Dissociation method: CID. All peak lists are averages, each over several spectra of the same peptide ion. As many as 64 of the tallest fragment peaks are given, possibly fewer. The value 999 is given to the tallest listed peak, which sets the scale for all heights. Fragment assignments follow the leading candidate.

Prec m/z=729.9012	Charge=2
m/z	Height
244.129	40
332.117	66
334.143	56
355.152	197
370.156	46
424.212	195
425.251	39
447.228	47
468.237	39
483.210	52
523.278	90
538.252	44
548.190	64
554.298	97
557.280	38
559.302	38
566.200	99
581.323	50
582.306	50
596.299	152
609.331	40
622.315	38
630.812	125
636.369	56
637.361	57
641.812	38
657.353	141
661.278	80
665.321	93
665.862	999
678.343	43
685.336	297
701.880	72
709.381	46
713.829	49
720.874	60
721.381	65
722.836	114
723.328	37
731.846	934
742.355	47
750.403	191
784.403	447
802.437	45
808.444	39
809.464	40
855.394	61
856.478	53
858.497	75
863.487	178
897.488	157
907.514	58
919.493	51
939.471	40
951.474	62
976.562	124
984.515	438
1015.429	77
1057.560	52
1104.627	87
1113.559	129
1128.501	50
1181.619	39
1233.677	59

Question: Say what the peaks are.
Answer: y3 +YNK 424.21, y4 +V 523.28, y5 +L 636.37, y6 +N 750.40, y7 +L 863.49, y8 +I 976.56, y9 +Q 1104.63, y10 +E 1233.68, y11++ +P 665.86, b4 355.15, b5 +Q 483.21, b6 +I 596.30, b7 +L 709.38, y2-NH3 244.13, y11-NH3++ 657.35, b9-NH3 919.49, b11-NH3 1181.62, precursor-H2O++ 720.87, precursor-NH3++ 721.38, int(PEQI) 468.24, int(PEQIL) 581.32

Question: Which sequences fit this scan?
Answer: GAPEQILNLVYNK
Match confidence: firm
Other possibilities: none